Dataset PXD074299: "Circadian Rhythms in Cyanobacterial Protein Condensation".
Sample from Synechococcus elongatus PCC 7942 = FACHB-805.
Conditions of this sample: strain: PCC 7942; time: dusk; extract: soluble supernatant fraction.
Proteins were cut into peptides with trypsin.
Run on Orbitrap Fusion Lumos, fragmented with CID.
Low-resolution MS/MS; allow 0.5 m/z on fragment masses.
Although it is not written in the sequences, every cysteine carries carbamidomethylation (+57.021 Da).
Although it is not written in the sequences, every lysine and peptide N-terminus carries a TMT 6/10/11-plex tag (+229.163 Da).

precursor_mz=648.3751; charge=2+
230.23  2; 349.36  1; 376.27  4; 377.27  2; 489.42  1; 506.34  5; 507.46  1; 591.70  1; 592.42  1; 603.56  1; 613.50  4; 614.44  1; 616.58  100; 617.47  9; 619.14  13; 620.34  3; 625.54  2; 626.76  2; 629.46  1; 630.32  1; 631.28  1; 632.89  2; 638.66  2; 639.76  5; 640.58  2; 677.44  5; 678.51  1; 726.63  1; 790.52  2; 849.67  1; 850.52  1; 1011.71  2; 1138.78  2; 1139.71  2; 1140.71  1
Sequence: FELPGM[Oxidation]K
Assignment confidence: 80%
Alternative assignments: FELP[Oxidation]GMK (15%)
These differ only in where the modification sits.
Protein: 4-alpha-glucanotransferase (Synpcc7942_1019, Q31PH0); Location: 360-366; Protein's organism: Synechococcus elongatus
Marked peaks for the first candidate:
376.27 y1
677.44 y4
678.51 y4 iso1
790.52 y5